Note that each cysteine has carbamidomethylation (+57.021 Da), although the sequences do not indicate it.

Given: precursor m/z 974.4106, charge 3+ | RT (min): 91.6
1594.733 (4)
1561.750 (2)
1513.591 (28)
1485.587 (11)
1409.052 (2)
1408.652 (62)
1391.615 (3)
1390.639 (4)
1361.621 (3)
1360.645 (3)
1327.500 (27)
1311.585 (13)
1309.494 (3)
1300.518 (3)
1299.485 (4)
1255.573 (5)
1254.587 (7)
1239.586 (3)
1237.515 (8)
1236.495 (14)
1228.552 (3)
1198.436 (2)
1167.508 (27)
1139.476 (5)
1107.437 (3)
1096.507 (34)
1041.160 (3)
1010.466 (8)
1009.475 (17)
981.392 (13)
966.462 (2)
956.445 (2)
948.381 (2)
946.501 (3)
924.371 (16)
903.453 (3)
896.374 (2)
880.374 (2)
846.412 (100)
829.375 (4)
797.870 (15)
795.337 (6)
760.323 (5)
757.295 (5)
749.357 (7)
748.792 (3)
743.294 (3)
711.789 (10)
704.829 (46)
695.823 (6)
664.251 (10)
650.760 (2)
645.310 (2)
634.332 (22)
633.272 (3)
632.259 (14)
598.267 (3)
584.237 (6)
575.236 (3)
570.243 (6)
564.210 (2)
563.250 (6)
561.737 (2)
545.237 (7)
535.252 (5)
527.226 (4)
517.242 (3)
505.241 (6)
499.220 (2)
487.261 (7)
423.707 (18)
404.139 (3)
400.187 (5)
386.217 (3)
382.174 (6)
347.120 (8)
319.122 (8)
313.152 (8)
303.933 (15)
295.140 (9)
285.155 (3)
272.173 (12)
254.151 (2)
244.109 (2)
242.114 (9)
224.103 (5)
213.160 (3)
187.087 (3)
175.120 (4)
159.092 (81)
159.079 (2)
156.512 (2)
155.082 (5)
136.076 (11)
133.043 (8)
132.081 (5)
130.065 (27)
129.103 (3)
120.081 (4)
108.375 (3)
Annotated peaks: 175.120 [y1], 272.173 [y2], 386.217 [y3], 487.261 [y4], 634.332 [y5], 749.357 [y6], 846.412 [y7], 423.707 [y7(2+)], 1009.475 [y8], 505.241 [y8(2+)], 1096.507 [y9], 1254.587 [y11], 1311.585 [y12], 1408.652 [y13], 704.829 [y13(2+)], 1594.733 [y14], 797.870 [y14(2+)], 517.242 [b5], 632.259 [b6], 795.337 [b7], 924.371 [b8], 981.392 [b9], 584.237 [b10(2+)], 1327.500 [b11], 664.251 [b11(2+)], 1513.591 [b12], 757.295 [b12(2+)], 829.375 [y7-NH3], 1390.639 [y13-H2O], 1391.615 [y13-NH3], 695.823 [y13-H2O(2+)], 1237.515 [y21-H2O(2+)], 499.220 [b5-H2O], 575.236 [b10-H2O(2+)], 1309.494 [b11-H2O], 748.792 [b12-NH3(2+)], 948.381 [b17-NH3(2+)], 896.374 [a8], 1485.587 [a12], 155.082 [int(PG)], 224.103 [int(PGS-H2O)], 242.114 [int(PGS)], 244.109 [int(GW)], 295.140 [int(TNP-H2O)], 313.152 [int(TNP)], 319.122 [int(WC-CO)], 347.120 [int(WC)], 404.139 [int(GWC)], 563.250 [int(PGSASY)], 120.081 [imm. F], 133.043 [imm. C(cam)], 136.076 [imm. Y], 159.092 [imm. W]
Shortlist:
* TRDGSDYEGWCWPGSASYPDFTNPR: 0.99
Modifications: only the fixed ones
Calculated monoisotopic mass: 2920.2147 Da
Precursor mass error: -1.6 ppm
Cleavages seen: 19 of 24
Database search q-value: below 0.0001
Precursor neutral mass: 2920.210 Da

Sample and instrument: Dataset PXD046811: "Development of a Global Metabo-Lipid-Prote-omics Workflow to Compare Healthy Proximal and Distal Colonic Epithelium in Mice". The biological source of the sample is Mus musculus. Experimental condition: genotype: wild type; health: healthy. The proteins were cleaved with trypsin. The measurements used Q Exactive HF-X as the mass spectrometer and HCD for fragmentation.